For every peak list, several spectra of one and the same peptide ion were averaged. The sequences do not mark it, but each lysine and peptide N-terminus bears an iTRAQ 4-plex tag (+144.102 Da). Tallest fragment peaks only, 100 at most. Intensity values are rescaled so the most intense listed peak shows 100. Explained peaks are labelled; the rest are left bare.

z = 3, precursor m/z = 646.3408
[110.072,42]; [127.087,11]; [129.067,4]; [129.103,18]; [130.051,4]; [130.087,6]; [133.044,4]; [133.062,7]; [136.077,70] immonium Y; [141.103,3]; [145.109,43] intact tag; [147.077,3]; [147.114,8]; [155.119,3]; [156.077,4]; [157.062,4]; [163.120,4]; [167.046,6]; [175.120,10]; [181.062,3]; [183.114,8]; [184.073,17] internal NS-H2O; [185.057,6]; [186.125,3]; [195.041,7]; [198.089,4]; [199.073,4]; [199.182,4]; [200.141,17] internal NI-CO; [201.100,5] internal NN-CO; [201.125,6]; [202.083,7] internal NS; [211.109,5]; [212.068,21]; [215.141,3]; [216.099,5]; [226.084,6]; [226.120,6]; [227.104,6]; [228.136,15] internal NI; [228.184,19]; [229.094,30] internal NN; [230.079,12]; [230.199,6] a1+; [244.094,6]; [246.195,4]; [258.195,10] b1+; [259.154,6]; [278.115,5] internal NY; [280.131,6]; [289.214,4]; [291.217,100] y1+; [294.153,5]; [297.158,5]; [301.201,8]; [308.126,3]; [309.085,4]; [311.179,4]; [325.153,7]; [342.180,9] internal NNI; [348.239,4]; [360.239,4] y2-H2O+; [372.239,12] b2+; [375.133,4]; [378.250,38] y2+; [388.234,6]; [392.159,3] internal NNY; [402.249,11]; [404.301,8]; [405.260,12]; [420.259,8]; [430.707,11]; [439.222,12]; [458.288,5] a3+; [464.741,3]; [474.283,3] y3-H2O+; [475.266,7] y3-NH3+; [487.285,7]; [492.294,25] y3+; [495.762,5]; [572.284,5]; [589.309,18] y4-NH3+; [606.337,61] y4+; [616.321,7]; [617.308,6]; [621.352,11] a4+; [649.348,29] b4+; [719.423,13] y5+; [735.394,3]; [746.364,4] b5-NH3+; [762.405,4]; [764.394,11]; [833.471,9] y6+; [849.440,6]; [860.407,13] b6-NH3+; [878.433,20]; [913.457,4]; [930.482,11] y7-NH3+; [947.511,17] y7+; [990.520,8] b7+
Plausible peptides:
* INNYNNINNINNSK (0.99)
Modified residues: only the fixed ones; Calculated mass: 1936.0006 Da; Bond coverage: 10 of 13; Order taken from the database: N3-Y4, N5-I7

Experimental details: Source species: Plasmodium falciparum. MS2 fragmentation method: HCD.